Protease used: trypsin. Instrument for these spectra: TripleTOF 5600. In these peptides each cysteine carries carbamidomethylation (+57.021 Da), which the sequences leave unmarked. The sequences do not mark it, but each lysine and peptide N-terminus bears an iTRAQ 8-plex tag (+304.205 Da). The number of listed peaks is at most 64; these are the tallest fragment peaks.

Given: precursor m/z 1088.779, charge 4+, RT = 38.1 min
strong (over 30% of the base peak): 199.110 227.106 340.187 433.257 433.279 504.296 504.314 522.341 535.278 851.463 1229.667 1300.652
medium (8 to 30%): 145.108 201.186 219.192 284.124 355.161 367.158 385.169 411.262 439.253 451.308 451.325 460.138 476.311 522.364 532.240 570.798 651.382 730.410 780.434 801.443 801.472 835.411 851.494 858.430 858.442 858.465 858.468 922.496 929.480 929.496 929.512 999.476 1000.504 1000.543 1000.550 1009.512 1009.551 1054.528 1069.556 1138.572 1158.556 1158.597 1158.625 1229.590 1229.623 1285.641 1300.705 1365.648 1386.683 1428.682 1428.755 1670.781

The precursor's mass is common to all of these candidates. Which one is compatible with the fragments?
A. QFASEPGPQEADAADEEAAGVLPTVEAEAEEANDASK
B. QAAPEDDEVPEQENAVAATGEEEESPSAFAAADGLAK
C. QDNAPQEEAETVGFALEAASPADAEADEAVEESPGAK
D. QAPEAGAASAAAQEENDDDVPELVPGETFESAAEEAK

The answer is D.

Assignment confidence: confident, 99%
Ion assignments: int PGE = 284.124 | int PEL = 340.187 | int PEAG = 355.161 | int PGET = 385.169 | b1+ = 433.279 | int VPEL = 439.253 | y1+ = 451.325 | a2+ = 476.311 | b2+ = 504.314 | y2+ = 522.364 | int PGETF = 532.240 | b4+ = 730.410 | y4+ = 780.434 | b5+ = 801.443 | y13++ = 835.411 | y5+ = 851.463 | b6+ = 858.465 | b7+ = 929.496 | b8+ = 1000.543 | y7+ = 1009.551 | y17++ = 1054.528 | b9-H2O+ = 1069.556 | y8+ = 1138.572 | b10+ = 1158.597 | b11+ = 1229.623 | y9+ = 1285.641 | b12+ = 1300.705 | y10+ = 1386.683 | b13+ = 1428.755